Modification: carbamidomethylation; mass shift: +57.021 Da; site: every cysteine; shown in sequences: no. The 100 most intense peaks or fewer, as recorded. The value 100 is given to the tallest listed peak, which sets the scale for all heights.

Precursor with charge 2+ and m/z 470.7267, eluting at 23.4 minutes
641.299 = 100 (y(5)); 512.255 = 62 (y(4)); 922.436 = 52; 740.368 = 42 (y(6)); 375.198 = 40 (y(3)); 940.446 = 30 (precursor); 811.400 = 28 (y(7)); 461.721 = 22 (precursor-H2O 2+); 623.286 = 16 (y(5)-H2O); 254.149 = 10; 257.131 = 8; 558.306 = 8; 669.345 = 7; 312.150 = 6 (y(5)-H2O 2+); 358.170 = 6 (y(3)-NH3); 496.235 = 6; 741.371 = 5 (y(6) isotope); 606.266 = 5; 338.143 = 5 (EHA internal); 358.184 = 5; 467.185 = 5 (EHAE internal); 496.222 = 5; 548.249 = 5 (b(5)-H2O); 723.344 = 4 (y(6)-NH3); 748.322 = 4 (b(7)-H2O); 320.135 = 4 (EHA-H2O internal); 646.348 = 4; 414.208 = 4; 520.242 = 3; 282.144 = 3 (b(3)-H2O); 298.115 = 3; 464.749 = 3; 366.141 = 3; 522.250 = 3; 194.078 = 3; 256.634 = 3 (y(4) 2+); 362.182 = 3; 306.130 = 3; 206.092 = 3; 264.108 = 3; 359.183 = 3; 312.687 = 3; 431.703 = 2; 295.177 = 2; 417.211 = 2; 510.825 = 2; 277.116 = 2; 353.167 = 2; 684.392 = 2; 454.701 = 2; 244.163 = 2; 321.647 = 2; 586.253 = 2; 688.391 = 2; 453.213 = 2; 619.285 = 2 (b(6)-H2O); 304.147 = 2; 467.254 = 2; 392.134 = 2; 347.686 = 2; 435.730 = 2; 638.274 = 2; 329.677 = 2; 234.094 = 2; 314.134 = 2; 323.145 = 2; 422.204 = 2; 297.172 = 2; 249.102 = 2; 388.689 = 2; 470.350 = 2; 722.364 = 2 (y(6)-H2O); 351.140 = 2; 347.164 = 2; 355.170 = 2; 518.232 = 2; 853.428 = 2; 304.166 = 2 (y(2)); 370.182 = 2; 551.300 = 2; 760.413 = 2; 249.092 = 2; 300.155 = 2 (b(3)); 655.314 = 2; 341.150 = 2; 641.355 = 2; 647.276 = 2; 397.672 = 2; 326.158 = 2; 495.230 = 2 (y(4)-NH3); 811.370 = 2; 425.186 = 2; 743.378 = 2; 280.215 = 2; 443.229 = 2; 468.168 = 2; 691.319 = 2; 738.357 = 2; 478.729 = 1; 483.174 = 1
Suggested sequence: EAVEHAER - 0.99
Mods: none
Calculated mass: 939.4410 Da
Error: -2.3 ppm
Share of listed intensity explained: 62%
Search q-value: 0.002
Protein match: DUF883 domain-containing protein (CCNA_03674, A0A0H3CC69)
Neutral mass: 939.439 Da
Residues the ladder does not order: E7-R8

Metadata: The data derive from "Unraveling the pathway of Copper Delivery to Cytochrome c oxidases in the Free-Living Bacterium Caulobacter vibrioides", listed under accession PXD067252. Sample species: Caulobacter vibrioides NA1000. Sample details: strain: NA1000; material: whole cells. The digest was prepared with trypsin. Analysis was carried out on timsTOF Pro.